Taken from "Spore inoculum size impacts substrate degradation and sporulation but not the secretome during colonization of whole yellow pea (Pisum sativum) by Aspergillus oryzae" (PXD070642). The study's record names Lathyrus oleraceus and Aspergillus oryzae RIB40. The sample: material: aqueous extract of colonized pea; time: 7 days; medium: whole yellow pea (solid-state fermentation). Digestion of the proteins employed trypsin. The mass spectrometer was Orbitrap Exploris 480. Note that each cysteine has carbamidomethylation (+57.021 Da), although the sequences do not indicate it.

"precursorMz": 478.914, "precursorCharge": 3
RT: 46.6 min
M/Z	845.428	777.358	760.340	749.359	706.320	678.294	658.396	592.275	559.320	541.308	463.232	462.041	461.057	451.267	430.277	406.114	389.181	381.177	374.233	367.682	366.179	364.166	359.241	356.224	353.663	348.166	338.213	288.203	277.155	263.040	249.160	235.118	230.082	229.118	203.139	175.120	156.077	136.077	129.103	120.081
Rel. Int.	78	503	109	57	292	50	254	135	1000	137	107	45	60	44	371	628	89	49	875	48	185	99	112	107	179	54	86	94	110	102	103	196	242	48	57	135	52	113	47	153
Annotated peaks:
* 175.12 = y1
* 288.20 = y2
* 359.24 = y3
* 430.28 = y4
* 559.32 = y5
* 658.40 = y6
* 235.12 = b2
* 364.17 = b3
* 463.23 = b4
* 592.28 = b5
* 706.32 = b6
* 353.66 = b6^2+
* 777.36 = b7
* 389.18 = b7^2+
* 541.31 = y5-H2O
* 760.34 = b7-NH3
* 749.36 = a7
* 229.12 = internal EV
* 348.17 = internal HEV-H2O
* 366.18 = internal HEV
Best candidate: PHEVENAVEAALR (99%)
Mods: none
Molecular formula: C61H99N19O21
Theoretical neutral mass: 1433.7263 Da
Share of listed intensity explained: 58%
Taxon: Aspergillus oryzae
Stretches of unproven order: P1-H2